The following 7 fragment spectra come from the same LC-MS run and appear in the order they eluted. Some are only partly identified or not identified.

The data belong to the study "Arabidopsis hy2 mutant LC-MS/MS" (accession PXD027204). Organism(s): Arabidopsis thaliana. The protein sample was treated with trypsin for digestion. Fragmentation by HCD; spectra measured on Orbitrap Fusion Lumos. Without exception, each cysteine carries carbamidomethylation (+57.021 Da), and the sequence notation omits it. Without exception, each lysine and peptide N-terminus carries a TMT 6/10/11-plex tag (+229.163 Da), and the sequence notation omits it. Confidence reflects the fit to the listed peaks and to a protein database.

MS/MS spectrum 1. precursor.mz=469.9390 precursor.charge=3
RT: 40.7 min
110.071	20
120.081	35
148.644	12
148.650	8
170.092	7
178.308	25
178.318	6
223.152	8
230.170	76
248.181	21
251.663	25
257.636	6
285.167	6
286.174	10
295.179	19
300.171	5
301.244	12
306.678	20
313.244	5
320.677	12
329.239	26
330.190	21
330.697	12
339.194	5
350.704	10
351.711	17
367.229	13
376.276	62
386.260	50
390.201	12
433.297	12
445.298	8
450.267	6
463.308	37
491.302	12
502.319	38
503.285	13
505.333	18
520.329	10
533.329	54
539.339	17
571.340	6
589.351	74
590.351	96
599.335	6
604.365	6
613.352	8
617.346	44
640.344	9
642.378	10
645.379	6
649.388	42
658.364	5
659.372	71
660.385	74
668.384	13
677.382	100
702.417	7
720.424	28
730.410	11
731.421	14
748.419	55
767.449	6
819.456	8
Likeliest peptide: none found

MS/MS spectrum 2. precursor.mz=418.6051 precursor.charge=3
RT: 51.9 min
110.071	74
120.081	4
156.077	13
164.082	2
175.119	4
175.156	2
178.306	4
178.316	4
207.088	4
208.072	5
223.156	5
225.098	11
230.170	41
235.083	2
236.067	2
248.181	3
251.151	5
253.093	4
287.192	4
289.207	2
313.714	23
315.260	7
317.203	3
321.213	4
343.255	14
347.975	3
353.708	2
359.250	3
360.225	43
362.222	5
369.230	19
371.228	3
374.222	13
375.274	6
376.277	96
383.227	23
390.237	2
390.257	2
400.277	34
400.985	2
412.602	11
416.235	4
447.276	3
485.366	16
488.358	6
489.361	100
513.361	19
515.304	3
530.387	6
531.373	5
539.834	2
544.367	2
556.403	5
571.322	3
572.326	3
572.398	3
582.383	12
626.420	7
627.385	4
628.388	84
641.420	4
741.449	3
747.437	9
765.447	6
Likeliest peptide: LGLN[Deamidated]HLK, secure
Calculated mass: 1252.7909 Da
Bonds covered: 6 of 6
Explained peaks: Imm-H at 110.07; int HL-28 at 223.16; int N[Deamidated]H-28 at 225.10; cleaved tag at 230.17; int HL at 251.15; int N[Deamidated]H at 253.09; y3(2+) at 313.71; a1 at 315.26; b1 at 343.26; y1-17 at 359.25; y4(2+) at 371.23; b5-18(2+) at 374.22; y1 at 376.28; b5(2+) at 383.23; b2 at 400.28; p-18(3+) at 412.60; a3 at 485.37; y2 at 489.36; b3 at 513.36; y3 at 626.42; b4 at 628.39; y4 at 741.45; b5-18 at 747.44; b5 at 765.45

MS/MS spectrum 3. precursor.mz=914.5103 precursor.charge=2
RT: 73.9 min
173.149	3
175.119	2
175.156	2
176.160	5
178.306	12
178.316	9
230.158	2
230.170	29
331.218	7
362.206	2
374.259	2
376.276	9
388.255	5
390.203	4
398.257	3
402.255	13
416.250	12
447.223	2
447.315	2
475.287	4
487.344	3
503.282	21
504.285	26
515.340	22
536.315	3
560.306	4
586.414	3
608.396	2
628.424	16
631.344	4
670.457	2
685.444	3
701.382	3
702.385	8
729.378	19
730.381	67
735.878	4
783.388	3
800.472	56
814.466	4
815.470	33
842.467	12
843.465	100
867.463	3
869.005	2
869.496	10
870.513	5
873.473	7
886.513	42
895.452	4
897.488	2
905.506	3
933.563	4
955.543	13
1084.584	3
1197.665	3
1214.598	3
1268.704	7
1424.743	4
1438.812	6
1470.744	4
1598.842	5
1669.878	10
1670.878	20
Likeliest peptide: CGIAIEPSYPIK plus a sodium ion in place of a proton (+21.982 Da), site not determined, uncertain
Explained peaks: cleaved tag at 230.17; a1 at 362.21; y1 at 376.28; b1 at 390.20; b2 at 447.22; b3 at 560.31; y3 at 586.41; b4 at 631.34; a6 at 867.46; b6 at 895.45; p-18(2+) at 905.51; y6 at 933.56; y7 at 1084.58; y8 at 1197.67; y9 at 1268.70; y11 at 1438.81

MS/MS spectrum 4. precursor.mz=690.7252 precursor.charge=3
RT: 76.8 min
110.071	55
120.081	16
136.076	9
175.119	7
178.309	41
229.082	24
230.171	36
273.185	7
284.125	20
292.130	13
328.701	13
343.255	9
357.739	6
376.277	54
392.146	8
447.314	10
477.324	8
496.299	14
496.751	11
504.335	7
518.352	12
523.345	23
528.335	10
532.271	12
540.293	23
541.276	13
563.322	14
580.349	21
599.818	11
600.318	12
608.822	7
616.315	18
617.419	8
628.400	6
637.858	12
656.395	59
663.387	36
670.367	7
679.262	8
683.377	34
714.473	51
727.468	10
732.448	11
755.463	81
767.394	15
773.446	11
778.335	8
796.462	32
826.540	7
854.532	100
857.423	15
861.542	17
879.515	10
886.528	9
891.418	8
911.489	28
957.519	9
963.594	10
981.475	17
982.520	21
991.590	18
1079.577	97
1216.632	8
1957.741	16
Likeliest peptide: LANQVVHPADLCFK, secure
Calculated mass: 2069.1498 Da
Bonds covered: 12 of 13
From protein: Sorbitol dehydrogenase (SDH, Q9FJ95)
Protein's organism: Arabidopsis thaliana
Explained peaks: Imm-H at 110.07; Imm-F at 120.08; cleaved tag at 230.17; int PAD at 284.13; b1 at 343.26; y1 at 376.28; b7(2+) at 496.30; y2 at 523.35; b3 at 528.34; y7(2+) at 540.29; b9(2+) at 580.35; y8-18(2+) at 599.82; y8-18(2+)+i at 600.32; y8(2+) at 608.82; a4 at 628.40; b10(2+) at 637.86; b4 at 656.40; y3 at 683.38; a5 at 727.47; b5 at 755.46; y4 at 796.46; a6 at 826.54; b6 at 854.53; y5 at 911.49; a7 at 963.59; y6 at 982.52; b7 at 991.59; y7 at 1079.58; y8 at 1216.63

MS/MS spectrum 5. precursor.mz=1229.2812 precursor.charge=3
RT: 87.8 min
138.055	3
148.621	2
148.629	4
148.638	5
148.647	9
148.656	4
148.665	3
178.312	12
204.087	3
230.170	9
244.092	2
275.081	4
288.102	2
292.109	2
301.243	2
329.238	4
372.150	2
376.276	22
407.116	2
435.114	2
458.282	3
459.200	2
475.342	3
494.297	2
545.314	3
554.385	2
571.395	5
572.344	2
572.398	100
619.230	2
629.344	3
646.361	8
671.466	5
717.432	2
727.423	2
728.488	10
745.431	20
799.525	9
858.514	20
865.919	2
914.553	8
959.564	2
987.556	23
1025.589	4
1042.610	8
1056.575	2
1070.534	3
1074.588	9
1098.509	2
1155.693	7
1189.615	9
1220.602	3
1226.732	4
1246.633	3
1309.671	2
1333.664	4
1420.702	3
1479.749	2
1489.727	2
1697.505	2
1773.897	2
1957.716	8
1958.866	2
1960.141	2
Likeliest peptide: VESTVIESN[Deamidated]GSSSM[Oxidation]ASVCGGCLALQDAGVPVK picked at isotope +1, probable
Calculated mass: 3683.8098 Da
Bonds covered: 22 of 31
Explained peaks: cleaved tag at 230.17; int QD at 244.09; int CGG at 275.08; a1 at 301.24; b1 at 329.24; int QDAG at 372.15; y1 at 376.28; int CGGC at 435.11; b2 at 458.28; y2 at 475.34; b3 at 545.31; y3-18 at 554.39; y3 at 572.40; b4 at 646.36; y4 at 671.47; a5 at 717.43; b5-18 at 727.42; y5 at 728.49; b5 at 745.43; y6 at 799.53; b6 at 858.51; y7 at 914.55; a7 at 959.56; b7 at 987.56; y8-17 at 1025.59; y8 at 1042.61; b8-18 at 1056.58; b8 at 1074.59; y9 at 1155.69; b9 at 1189.62; y10 at 1226.73; b10 at 1246.63; b11 at 1333.66; b12 at 1420.70; b13-18 at 1489.73

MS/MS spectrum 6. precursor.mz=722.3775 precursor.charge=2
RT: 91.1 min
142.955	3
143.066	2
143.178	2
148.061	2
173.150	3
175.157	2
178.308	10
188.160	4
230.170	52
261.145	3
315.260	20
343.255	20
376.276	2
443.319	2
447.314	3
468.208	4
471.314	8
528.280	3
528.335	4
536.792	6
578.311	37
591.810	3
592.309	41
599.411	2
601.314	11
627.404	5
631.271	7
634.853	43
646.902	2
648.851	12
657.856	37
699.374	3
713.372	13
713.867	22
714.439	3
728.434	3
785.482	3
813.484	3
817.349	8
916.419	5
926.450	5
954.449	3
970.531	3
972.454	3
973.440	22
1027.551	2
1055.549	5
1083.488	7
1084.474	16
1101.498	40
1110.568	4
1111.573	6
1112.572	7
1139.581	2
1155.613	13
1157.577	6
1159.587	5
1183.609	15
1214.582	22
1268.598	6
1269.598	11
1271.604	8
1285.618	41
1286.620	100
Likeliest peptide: no reliable match

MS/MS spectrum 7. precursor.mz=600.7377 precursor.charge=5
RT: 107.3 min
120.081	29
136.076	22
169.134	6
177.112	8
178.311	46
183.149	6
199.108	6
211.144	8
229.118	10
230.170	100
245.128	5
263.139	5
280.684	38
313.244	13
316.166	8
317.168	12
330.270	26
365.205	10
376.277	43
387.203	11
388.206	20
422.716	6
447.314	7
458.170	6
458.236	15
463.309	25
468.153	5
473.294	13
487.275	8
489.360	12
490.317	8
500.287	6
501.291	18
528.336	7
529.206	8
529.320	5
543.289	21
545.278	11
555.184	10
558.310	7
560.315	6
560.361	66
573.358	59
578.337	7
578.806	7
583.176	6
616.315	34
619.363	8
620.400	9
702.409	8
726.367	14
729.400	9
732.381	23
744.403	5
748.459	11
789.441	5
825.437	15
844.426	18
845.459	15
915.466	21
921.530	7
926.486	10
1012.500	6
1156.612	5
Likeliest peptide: EDAAIDALGAYFGPVPTPTPLIPSK picked at isotope +1, probable
Calculated mass: 2997.6469 Da
Bonds covered: 9 of 24
Explained peaks: Imm-F at 120.08; Imm-Y at 136.08; cleaved tag at 230.17; y3(2+) at 280.68; y1 at 376.28; y2 at 463.31; b3 at 545.28; y3 at 560.36; b4 at 616.32; b5 at 729.40; b6 at 844.43; b7 at 915.47; b10 at 1156.61